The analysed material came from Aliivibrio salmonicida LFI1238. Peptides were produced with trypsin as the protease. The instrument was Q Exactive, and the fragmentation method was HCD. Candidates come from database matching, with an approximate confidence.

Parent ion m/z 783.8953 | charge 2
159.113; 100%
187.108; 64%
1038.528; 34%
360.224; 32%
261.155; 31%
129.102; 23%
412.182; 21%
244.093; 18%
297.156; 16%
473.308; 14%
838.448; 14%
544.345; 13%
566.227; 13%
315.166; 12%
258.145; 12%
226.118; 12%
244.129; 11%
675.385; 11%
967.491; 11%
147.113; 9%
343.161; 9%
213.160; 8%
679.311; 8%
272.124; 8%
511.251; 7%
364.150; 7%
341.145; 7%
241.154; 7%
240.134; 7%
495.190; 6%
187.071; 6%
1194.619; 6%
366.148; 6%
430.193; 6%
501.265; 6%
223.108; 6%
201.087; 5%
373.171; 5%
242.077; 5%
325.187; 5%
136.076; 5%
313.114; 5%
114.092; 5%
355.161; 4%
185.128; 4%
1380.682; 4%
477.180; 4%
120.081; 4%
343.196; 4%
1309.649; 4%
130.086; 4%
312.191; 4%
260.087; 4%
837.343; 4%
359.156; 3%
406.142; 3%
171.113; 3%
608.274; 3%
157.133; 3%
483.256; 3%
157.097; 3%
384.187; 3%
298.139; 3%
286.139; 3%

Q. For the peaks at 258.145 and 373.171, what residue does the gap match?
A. The residue mass of aspartate (D) is 115.027, which matches the gap of 115.026.

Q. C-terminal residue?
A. That is lysine (K).

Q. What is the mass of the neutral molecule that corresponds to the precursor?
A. 1565.776 Da, from (m/z − 1.00728) × 2.

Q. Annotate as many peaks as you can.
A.
y1 +K: 147.113
y2 +N: 261.155
y3 +V: 360.224
y4 +I: 473.308
y5 +A: 544.345
y6 +M: 675.385
y7 +Y: 838.448
y8 +E: 967.491
y9 +A: 1038.528
y11 +GV: 1194.619
y12 +D: 1309.649
y13 +A: 1380.682
b2 +SV: 187.108
b3 +A: 258.145
b4 +D: 373.171
b5 +G: 430.193
y1-H2O: 129.102
y1-NH3: 130.086
y2-NH3: 244.129
y3-NH3: 343.196
b3-H2O: 240.134
b4-H2O: 355.161
b5-H2O: 412.182
b6-H2O: 511.251
a2: 159.113
internal GV: 157.097
internal AI-CO: 157.133
internal VA: 171.113
internal AI: 185.128
internal AD: 187.071
internal AE: 201.087
internal IV: 213.160
internal ADG: 244.093
internal DGV: 272.124
internal VAD: 286.139
internal VADG: 343.161
internal AEY: 364.150
internal YMA: 366.148
internal AEYM: 495.190
imm Y: 136.076

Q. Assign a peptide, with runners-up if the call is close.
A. SVADGVAEYMAIVNK - 0.99